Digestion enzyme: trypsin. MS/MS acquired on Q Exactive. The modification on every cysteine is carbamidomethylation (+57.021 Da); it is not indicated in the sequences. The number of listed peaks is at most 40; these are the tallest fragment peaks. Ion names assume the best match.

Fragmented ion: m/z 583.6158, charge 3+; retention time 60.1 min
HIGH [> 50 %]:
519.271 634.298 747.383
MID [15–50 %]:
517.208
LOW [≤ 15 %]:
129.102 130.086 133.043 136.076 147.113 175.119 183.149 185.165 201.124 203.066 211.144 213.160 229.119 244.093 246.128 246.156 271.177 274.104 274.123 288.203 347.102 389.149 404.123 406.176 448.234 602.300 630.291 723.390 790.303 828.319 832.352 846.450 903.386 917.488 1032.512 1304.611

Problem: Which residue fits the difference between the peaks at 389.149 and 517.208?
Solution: A gap of 128.059 fits glutamine (Q), residue mass 128.059.

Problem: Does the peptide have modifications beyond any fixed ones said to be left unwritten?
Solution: No, none.

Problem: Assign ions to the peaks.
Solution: y1 +R (175.119), y2 +L (288.203), y3 +C (448.234), y4 +A (519.271), y5 +D (634.298), y6 +L (747.383), y7 +V (846.450), y8 +A (917.488), y9 +D (1032.512), b2 +LC (274.123), b3 +D (389.149), b4 +Q (517.208), b5 +I (630.291), b7 +SD (832.352), b8 +A (903.386), y2-NH3 (271.177), a2 (246.128), a5 (602.300), int VL-CO (185.165), int IS (201.124), int SD (203.066), int VL (213.160), int LD (229.119), int DQ (244.093), int SDA (274.104), int DAC (347.102), int CDQ (404.123), immonium C(cam) (133.043)

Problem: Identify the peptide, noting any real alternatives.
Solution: LCDQISDAVLDACLR
Confidence in the match: 0.99
Other candidates: none

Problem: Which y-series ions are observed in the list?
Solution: y1, y2, y3, y4, y5, y6, y7, y8 and y9.

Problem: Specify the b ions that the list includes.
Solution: b2, b3, b4, b5, b7 and b8.

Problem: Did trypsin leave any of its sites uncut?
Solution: Zero missed sites.